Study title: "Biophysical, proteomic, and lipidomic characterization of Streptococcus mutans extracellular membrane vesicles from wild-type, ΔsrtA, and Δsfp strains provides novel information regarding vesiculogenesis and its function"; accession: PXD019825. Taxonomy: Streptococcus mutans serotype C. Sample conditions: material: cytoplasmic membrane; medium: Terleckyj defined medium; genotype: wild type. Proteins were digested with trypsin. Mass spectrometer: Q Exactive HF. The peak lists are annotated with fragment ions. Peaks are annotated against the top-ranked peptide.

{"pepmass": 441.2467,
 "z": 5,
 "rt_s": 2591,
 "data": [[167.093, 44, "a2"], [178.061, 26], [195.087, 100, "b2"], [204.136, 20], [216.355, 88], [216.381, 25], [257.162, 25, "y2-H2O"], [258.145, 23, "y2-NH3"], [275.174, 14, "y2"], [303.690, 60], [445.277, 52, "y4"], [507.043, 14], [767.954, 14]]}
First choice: GHPVKLEHIDKFADGIAVQK, 60%